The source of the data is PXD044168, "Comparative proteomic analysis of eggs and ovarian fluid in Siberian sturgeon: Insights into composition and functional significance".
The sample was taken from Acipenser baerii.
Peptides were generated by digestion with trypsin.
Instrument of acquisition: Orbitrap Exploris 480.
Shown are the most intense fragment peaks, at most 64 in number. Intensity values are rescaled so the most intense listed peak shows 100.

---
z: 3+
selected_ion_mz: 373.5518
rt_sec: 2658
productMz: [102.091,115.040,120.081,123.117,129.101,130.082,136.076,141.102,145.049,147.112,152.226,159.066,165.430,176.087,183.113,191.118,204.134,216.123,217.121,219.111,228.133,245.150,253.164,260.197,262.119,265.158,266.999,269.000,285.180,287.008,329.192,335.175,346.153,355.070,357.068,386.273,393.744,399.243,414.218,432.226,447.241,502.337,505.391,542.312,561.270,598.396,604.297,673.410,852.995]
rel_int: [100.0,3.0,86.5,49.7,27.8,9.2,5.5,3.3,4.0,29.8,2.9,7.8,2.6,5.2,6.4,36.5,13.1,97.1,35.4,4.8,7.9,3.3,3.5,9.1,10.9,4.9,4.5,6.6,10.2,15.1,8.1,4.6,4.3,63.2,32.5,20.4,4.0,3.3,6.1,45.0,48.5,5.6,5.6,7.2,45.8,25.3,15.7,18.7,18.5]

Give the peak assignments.
y1 at 147.11; y2 at 204.13; y3 at 335.18; y4 at 432.23; y6 at 673.41; y7²⁺ at 393.74; b2 at 219.11; y1-H2O at 129.10; y4-H2O at 414.22; a2 at 191.12; F immonium at 120.08

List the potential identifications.
AFNLLKPMGK (99%)

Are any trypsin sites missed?
Missed sites: 0.

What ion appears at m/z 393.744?
m/z 393.744 is y7²⁺: the last 7 residues (LLKPMGK), charge 2+.

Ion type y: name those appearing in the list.
y1, y2, y3, y4, y6 and y7.

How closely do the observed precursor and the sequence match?
+1.6 ppm, based on a calculated m/z of 373.5512.